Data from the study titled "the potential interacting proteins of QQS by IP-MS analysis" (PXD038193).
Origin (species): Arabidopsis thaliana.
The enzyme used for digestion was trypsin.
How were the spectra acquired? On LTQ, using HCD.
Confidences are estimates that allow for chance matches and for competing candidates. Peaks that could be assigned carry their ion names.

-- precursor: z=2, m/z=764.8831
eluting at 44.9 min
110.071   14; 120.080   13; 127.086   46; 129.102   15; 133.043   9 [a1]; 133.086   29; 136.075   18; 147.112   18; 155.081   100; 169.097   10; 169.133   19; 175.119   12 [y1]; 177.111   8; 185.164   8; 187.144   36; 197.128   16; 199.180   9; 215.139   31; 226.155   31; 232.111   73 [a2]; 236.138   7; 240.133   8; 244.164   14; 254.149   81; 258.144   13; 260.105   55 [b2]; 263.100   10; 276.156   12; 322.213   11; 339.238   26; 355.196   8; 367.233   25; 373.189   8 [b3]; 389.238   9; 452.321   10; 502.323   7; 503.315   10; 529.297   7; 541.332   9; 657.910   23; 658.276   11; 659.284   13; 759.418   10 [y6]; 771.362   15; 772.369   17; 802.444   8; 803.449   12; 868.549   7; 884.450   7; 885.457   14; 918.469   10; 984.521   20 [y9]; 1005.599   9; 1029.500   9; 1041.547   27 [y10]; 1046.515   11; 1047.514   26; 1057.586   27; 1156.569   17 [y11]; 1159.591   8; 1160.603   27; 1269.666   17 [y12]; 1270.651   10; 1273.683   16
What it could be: {"C[Carbamidomethyl]VLDGPGAGIEWVR": "90%"}
Modified residues: carbamidomethylation on C1
Precursor mass error: +0.8 ppm
Explained intensity: 20%
Bonds covered: 6 of 13
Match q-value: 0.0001